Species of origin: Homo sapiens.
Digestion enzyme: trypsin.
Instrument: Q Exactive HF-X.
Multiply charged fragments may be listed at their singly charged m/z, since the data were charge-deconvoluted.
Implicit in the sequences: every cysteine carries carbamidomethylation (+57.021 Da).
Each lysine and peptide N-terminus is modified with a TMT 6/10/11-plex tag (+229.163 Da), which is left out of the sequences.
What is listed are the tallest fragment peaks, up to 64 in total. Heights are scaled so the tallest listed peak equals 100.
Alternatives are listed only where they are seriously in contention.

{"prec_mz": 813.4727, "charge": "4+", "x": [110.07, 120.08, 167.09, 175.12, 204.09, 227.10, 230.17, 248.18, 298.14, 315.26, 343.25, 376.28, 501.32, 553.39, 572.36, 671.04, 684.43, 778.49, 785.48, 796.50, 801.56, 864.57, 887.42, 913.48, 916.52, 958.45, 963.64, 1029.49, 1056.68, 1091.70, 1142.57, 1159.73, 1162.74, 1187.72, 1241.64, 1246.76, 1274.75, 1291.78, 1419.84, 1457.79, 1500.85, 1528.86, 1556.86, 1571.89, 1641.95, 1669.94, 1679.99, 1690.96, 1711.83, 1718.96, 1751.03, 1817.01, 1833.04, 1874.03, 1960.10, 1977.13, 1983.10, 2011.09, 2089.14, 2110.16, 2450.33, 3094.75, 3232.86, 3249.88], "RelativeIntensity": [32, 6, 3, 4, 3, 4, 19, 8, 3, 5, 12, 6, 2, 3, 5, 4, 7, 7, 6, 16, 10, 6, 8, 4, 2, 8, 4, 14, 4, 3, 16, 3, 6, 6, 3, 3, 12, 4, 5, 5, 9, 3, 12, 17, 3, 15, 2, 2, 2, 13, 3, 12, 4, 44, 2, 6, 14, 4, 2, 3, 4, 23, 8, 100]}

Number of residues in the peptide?
The peptide has 21 residues.

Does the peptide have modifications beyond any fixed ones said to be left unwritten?
None to report.

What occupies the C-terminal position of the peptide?
K (lysine).

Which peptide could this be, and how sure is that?
TLKPGTMSPEAFLQEAQVMKK
ID confidence: very strong, 98%

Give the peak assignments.
120.08 → immonium F
230.17 → tag ion
298.14 → int(PEA)
376.28 → y1
801.56 → b3
864.57 → y3
916.52 → b13²⁺
963.64 → y4
1056.68 → b6
1091.70 → y5
1159.73 → a7
1162.74 → y6
1187.72 → b7
1246.76 → a8
1274.75 → b8
1291.78 → y7
1419.84 → y8
1500.85 → b10
1571.89 → b11
1679.99 → y10
1690.96 → a12
1718.96 → b12
1751.03 → y11
1960.10 → b14
1977.13 → y13
2089.14 → b15
2450.33 → y18

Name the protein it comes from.
Proto-oncogene tyrosine-protein kinase Src (SRC, P12931), residues 299 to 319.

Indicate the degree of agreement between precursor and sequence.
Calculated m/z: 813.4733; error: -0.7 ppm.